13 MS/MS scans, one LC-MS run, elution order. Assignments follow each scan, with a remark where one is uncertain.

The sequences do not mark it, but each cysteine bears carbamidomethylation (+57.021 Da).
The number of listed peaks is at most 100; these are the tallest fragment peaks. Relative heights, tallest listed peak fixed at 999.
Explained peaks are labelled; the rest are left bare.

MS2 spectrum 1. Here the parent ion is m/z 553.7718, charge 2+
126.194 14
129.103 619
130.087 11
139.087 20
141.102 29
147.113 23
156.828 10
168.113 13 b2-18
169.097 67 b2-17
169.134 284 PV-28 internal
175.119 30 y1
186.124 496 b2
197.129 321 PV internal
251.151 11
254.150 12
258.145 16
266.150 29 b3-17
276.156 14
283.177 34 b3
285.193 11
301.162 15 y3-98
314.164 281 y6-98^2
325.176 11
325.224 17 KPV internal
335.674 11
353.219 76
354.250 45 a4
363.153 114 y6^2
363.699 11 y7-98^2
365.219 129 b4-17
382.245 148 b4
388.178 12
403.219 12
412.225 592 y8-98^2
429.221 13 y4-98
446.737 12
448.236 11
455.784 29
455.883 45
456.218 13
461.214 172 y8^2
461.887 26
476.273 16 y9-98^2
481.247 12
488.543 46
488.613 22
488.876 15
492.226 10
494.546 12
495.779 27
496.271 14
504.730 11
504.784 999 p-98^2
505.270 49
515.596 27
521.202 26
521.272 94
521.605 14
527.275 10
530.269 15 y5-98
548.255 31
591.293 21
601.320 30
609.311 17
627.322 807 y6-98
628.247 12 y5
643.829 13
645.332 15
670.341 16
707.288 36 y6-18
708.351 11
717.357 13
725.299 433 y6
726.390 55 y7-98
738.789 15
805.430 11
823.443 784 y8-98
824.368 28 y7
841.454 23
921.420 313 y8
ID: GKPVPTQGS(ph)R
Match confidence: 0.95
Chemical formula: C43H76N15O17P; Calculated mass: 1105.5281 Da; Source protein: 2',3'-cyclic-nucleotide 3'-phosphodiesterase (CNP, P09543); Protein positions: 401-410; Taxon: Homo sapiens

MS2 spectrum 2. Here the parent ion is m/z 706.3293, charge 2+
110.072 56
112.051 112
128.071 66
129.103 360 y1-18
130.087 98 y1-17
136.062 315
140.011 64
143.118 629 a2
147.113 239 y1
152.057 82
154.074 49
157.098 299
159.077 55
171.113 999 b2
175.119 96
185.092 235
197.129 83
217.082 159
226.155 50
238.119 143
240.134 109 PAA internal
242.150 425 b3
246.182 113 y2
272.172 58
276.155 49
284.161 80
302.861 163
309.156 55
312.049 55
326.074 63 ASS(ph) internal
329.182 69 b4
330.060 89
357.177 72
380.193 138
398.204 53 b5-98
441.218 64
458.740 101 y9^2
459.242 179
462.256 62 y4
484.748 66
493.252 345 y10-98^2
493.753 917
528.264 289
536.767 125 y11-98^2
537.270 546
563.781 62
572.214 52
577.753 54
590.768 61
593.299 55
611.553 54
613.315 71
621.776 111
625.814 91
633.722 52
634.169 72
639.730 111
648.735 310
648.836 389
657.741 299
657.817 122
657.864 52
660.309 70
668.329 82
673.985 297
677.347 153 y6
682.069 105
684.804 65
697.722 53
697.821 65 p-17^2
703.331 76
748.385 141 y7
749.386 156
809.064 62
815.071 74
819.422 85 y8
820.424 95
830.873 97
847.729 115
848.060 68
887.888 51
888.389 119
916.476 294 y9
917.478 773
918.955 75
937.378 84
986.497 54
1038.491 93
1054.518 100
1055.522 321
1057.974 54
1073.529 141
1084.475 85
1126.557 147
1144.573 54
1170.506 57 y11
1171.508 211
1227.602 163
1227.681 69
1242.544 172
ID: AVASS(ph)PAATNSEVK
Match confidence: 0.99
Chemical formula: C55H95N16O25P; Calculated mass: 1410.6392 Da; Source protein: Calmodulin-regulated spectrin-associated protein 3 (CAMSAP3, Q9P1Y5); Protein positions: 550-563; Taxon: Homo sapiens

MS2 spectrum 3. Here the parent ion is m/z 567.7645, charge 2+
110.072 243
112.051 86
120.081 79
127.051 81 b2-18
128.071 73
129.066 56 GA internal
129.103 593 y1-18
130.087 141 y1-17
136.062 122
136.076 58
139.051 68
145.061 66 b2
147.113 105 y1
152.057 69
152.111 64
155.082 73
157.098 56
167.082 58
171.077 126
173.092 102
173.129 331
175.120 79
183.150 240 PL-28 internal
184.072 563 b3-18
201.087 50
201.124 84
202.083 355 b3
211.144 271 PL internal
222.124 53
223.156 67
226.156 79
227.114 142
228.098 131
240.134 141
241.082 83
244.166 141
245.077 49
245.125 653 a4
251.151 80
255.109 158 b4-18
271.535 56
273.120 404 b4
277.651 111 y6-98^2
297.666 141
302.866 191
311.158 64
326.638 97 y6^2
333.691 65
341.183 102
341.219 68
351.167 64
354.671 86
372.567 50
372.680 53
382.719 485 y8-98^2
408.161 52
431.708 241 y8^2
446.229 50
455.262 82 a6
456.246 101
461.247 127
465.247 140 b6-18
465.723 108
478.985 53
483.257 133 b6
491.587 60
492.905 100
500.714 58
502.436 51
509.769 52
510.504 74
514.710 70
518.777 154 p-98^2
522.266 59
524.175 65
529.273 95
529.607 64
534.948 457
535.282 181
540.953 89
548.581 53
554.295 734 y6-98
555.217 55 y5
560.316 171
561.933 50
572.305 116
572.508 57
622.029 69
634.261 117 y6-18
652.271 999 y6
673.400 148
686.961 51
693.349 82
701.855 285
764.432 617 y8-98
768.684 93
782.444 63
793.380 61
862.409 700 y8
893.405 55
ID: GSGAPLPPSGS(ph)K
Match confidence: 0.55
Also possible: GSGAPLPPS(ph)GSK (0.40)
Source protein: Vesicular inhibitory amino acid transporter (SLC32A1, Q9H598); Protein positions: 88-99; Taxon: Homo sapiens

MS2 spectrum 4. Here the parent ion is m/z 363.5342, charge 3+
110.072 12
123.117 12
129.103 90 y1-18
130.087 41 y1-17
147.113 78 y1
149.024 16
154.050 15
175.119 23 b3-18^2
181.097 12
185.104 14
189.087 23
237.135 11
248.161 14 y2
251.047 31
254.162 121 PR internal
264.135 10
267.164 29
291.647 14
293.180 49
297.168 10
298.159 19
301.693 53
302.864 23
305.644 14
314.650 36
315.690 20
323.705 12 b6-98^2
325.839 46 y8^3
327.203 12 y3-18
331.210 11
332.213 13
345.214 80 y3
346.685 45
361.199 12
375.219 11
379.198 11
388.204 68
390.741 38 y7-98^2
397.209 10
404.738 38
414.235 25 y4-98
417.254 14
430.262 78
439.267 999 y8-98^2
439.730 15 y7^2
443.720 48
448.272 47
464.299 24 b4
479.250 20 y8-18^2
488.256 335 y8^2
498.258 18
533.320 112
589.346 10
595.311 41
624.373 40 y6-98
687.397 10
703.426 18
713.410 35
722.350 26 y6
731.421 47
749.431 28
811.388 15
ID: IPRPLS(ph)PTK
Match confidence: 0.90
Also possible: LPRPLS(ph)PTK (0.05)
Chemical formula: C46H82N13O15P; Calculated mass: 1087.5791 Da

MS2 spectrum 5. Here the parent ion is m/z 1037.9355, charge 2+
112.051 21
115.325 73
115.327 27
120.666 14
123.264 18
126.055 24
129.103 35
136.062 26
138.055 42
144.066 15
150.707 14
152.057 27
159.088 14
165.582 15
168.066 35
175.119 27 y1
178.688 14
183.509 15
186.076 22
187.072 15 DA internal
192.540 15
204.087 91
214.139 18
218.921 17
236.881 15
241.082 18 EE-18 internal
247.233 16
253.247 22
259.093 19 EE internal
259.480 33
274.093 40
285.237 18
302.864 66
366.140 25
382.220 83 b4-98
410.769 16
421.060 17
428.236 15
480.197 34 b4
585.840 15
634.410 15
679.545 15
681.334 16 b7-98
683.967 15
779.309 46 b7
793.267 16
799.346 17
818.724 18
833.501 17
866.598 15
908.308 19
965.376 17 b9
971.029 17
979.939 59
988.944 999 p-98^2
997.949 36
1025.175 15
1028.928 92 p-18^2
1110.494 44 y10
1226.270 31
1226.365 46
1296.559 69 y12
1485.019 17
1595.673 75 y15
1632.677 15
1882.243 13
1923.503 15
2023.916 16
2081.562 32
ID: GRVS(ph)PSDADSTVSEESSER
Match confidence: 0.60

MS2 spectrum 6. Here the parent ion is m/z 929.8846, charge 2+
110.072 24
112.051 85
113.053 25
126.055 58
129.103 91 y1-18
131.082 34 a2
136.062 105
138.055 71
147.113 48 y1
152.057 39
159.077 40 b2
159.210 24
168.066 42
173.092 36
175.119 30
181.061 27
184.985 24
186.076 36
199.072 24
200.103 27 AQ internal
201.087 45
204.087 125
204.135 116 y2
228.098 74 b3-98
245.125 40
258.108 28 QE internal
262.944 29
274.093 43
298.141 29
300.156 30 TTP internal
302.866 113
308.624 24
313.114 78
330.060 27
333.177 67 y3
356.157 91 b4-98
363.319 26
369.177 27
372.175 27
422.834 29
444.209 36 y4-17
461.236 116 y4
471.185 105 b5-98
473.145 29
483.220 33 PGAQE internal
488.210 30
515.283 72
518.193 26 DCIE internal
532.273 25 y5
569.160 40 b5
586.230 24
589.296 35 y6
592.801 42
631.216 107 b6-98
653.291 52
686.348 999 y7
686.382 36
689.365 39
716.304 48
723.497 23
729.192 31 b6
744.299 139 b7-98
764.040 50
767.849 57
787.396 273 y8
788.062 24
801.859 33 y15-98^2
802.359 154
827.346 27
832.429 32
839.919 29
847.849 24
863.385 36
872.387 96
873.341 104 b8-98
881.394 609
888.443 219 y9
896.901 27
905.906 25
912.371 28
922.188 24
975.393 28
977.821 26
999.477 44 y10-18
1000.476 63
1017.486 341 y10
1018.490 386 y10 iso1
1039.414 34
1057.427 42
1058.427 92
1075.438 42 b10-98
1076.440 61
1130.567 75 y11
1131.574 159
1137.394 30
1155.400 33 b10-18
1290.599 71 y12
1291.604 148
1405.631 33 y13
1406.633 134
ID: SAS(ph)QDCIETTPGAQEGK
Match confidence: 0.95
Chemical formula: C70H116N21O34PS; Calculated mass: 1857.7452 Da; Source protein: Amyloid-beta A4 precursor protein-binding family A member 2 (APBA2, Q99767); Protein positions: 478-494; Taxon: Homo sapiens

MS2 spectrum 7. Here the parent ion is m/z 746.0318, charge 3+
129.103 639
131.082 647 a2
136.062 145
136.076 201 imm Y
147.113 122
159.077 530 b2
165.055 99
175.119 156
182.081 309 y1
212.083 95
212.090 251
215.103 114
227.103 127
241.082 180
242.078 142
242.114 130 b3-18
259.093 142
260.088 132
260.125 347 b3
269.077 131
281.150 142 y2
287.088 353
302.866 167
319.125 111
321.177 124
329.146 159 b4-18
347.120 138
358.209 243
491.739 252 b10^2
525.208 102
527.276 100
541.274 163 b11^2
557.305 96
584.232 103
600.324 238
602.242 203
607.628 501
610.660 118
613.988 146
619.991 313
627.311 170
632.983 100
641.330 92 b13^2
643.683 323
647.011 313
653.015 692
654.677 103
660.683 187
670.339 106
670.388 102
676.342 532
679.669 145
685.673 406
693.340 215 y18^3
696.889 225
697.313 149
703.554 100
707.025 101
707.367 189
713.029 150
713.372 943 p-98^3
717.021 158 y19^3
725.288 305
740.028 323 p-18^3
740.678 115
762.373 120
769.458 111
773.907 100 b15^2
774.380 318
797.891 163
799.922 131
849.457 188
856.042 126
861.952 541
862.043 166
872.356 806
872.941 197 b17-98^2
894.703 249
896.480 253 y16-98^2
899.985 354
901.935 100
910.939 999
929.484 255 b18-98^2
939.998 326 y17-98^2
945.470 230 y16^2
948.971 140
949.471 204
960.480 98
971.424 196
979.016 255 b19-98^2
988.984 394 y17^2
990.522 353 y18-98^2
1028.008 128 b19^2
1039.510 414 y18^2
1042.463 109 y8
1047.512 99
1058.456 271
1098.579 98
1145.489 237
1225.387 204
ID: SATSSASRPHVLSHKES(ph)LVY
Match confidence: 0.70
Also possible: SATSSASRPHVLS(ph)HKESLVY (0.25)
Source protein: FERM, ARHGEF and pleckstrin domain-containing protein 1 (FARP1, Q9Y4F1); Protein positions: 1026-1045; Taxon: Homo sapiens

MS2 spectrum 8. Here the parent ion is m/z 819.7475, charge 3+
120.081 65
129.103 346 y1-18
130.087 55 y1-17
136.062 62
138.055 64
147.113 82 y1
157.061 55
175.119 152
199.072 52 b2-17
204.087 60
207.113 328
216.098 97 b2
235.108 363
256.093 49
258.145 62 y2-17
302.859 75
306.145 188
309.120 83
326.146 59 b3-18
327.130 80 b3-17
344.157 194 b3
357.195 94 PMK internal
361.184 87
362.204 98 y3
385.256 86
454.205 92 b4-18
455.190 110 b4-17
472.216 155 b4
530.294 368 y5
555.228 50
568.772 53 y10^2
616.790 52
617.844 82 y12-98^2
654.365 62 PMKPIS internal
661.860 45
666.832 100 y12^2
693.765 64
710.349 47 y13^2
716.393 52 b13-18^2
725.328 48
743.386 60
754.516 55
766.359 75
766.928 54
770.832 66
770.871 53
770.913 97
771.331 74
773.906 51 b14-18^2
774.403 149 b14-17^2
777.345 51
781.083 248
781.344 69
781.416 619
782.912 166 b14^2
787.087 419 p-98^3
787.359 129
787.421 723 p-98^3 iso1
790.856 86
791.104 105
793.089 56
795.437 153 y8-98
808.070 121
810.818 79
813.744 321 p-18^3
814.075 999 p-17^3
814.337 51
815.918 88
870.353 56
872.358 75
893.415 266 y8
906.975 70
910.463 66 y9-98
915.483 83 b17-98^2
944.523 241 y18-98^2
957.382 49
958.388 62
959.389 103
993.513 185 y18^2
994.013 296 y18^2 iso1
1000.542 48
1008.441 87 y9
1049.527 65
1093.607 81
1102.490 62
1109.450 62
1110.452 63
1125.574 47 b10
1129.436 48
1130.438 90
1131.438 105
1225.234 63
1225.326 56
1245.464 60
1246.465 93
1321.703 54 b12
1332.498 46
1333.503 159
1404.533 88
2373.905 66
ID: QSQQPMKPISPVKDPVS(ph)PASQK
Match confidence: 0.99
Chemical formula: C103H174N29O36PS; Calculated mass: 2456.2135 Da; Source protein: TP53-binding protein 1 (TP53BP1, Q12888); Protein positions: 1085-1106; Taxon: Homo sapiens

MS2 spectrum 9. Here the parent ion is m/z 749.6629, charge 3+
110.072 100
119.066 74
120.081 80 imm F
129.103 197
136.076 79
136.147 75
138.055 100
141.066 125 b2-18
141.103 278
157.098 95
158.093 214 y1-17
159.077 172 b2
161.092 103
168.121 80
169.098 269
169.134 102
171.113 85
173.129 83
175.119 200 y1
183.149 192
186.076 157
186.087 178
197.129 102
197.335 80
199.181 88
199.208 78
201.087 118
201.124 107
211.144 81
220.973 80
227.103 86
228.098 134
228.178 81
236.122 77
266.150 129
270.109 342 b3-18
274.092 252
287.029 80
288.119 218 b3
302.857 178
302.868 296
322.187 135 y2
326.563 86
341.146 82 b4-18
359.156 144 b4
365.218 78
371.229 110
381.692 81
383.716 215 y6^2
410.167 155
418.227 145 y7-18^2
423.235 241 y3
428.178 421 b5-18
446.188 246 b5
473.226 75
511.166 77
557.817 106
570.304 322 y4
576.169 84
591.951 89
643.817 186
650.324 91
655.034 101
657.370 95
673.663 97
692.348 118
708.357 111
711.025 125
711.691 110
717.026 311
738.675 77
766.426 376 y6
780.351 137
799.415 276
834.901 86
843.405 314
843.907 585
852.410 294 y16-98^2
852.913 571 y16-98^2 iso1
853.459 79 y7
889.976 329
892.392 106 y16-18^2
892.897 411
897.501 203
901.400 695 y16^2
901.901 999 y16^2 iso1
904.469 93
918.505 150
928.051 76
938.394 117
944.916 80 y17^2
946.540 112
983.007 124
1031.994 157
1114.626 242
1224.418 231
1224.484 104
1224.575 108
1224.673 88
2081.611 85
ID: GTEASPPQNNSGS(ph)SSPVFTFR
Match confidence: 0.30
Also possible: GTEASPPQNNSGSSS(ph)PVFTFR (0.25); GTEASPPQNNSGSS(ph)SPVFTFR (0.20); GTEASPPQNNS(ph)GSSSPVFTFR (0.20)
Source protein: Calmodulin-regulated spectrin-associated protein 3 (CAMSAP3, Q9P1Y5); Protein positions: 337-357; Taxon: Homo sapiens

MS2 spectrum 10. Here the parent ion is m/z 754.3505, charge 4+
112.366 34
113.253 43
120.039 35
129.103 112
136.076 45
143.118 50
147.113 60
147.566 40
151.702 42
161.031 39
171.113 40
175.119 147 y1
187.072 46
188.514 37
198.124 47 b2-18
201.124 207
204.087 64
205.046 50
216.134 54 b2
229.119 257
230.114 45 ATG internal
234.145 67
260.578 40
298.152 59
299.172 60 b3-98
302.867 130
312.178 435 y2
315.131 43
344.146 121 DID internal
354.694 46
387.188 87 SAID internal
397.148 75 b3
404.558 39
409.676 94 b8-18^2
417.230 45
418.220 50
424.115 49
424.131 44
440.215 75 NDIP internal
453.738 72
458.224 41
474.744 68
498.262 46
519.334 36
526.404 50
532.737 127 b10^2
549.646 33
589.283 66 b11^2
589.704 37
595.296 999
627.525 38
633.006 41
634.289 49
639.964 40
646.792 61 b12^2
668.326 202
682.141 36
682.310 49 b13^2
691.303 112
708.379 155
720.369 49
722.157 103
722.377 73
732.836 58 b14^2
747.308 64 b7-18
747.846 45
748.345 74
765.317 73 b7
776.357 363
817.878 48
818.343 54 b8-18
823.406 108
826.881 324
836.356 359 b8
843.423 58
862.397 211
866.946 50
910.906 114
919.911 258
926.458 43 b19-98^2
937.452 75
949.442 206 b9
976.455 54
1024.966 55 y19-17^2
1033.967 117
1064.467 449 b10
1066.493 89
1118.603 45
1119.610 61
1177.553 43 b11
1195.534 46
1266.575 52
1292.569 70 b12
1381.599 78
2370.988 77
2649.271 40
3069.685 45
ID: KST(ph)PPSSAIDIDATGLDAEENDIPANHR
Match confidence: 0.90
Also possible: KS(ph)TPPSSAIDIDATGLDAEENDIPANHR (0.10)
Chemical formula: C122H197N36O51P; Calculated mass: 3013.3666 Da; Source protein: Voltage-dependent L-type calcium channel subunit beta-2 (CACNB2, Q08289); Protein positions: 217-244; Taxon: Homo sapiens

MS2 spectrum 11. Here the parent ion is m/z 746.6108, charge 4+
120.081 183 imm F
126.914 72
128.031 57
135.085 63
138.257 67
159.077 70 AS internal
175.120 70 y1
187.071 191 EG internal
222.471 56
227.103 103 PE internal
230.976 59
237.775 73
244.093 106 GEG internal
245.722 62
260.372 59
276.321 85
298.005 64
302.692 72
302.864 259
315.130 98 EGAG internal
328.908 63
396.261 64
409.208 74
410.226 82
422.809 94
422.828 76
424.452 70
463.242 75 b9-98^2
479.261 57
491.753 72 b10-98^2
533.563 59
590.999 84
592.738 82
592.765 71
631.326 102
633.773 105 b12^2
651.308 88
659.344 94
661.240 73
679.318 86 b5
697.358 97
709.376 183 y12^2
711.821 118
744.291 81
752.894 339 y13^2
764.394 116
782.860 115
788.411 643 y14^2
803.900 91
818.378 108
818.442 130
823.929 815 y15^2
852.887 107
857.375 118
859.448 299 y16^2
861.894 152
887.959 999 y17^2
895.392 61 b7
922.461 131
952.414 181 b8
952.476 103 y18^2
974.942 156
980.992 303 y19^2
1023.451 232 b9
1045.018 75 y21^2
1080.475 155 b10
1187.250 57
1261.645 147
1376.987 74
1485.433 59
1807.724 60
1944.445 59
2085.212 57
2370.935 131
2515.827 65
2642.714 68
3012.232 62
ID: RLS(ph)LESEGAGEGAAASPELSALEEAFRR
Match confidence: 0.85
Chemical formula: C122H200N37O48P; Calculated mass: 2982.4084 Da; Source protein: Tubulin polymerization-promoting protein (TPPP, O94811); Protein positions: 30-57; Taxon: Homo sapiens

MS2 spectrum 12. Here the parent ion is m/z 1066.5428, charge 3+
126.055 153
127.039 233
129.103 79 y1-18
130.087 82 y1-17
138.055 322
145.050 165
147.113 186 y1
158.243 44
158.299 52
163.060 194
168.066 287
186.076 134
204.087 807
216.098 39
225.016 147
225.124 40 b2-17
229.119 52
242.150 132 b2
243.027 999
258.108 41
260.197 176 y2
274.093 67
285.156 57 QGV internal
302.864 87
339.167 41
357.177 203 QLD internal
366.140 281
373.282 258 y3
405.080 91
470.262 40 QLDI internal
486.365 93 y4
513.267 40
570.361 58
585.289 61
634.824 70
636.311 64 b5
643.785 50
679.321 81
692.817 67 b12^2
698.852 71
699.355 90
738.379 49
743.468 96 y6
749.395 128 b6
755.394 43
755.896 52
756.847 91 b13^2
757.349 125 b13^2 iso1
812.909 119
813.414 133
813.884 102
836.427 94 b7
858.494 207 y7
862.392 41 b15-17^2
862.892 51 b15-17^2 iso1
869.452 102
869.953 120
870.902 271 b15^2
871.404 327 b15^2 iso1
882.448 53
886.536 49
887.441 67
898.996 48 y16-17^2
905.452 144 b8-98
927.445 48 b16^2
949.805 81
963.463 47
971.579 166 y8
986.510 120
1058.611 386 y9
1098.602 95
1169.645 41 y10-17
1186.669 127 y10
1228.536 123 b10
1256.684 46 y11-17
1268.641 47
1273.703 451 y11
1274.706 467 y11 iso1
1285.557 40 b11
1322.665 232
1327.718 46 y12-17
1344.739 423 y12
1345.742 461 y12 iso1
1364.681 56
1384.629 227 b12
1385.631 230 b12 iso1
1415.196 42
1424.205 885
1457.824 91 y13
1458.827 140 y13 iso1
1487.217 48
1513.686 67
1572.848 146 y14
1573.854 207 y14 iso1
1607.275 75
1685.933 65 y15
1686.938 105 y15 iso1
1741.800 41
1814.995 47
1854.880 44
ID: LQEQHLSS(ph)PQGVQLDIASQSLDQEILLK
Match confidence: 0.95
Chemical formula: C135H226N37O50P; Calculated mass: 3196.6017 Da; Source protein: Bcl-2-like protein 13 (BCL2L13, Q9BXK5); Protein positions: 31-58; Taxon: Homo sapiens

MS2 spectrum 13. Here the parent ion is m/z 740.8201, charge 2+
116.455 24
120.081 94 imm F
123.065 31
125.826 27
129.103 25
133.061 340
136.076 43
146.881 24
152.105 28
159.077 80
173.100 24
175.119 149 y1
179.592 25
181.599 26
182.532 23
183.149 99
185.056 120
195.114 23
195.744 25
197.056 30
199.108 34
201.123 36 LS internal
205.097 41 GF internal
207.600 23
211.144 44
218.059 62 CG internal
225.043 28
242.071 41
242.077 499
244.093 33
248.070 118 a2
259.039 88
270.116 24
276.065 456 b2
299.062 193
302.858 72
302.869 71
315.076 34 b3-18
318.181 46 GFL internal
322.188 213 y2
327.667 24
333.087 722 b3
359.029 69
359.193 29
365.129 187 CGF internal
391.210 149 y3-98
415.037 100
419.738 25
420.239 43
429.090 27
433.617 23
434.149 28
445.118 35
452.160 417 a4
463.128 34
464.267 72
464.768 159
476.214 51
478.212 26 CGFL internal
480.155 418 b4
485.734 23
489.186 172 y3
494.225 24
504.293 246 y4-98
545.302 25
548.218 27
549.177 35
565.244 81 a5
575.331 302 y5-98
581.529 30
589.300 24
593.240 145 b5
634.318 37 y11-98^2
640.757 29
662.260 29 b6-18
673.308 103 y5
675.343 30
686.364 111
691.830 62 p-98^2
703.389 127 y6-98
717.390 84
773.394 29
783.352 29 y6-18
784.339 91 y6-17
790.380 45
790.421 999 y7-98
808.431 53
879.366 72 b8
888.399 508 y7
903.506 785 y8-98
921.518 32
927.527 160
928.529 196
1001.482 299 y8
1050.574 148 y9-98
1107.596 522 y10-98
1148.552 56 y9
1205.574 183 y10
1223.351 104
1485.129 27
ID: DCGFLSQALS(ph)FR
Match confidence: 0.99
Chemical formula: C61H94N17O22PS; Calculated mass: 1479.6218 Da; Source protein: Disks large homolog 4 (DLG4, P78352); Protein positions: 444-455; Taxon: Homo sapiens

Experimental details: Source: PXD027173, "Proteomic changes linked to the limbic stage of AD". The biological source of the sample is Homo sapiens. The sample: material: brain tissue, entorhinal cortex; clinical group: Alzheimer's disease (Braak stage III-IV); extract: Fe(III)-IMAC phosphopeptide enrichment. Enzyme: trypsin. Instrument: Q Exactive HF; fragmentation: HCD.